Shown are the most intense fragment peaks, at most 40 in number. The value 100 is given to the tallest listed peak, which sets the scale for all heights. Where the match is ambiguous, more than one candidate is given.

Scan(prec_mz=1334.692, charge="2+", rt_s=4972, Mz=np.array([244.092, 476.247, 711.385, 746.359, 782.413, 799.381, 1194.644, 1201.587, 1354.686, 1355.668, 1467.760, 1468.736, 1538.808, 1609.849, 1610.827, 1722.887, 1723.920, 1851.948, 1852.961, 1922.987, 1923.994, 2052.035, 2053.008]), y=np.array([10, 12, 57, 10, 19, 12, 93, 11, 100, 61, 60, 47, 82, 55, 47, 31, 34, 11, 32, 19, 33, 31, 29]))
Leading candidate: FGEGLLEAELAALC(+57.02)PTTLAPYYLR [90%]
Calculated monoisotopic mass: 2667.3618 Da
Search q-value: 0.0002
From protein: Heat shock protein beta-6 (HSPB6, O14558)
Organism: Homo sapiens
Order taken from the database: F1-L6, P15-L18, P20-R24
Annotated peaks:
int(GEG): 244.09
y(5): 711.39
b(7): 746.36
y(6): 782.41
b(8)-H2O: 799.38
y(10): 1194.64
b(12): 1201.59
y(11): 1354.69
y(12): 1467.76
y(13): 1538.81
y(14): 1609.85
y(15): 1722.89
y(16): 1851.95
y(17): 1922.99
y(17) iso1: 1923.99
y(18): 2052.04

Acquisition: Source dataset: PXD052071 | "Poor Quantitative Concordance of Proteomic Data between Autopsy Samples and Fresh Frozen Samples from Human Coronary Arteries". Organism(s): Homo sapiens. Sample conditions: material: left anterior descending coronary artery, distal segment. Protein digestion was performed with trypsin. Tandem mass spectra were obtained on Q Exactive HF by means of HCD fragmentation.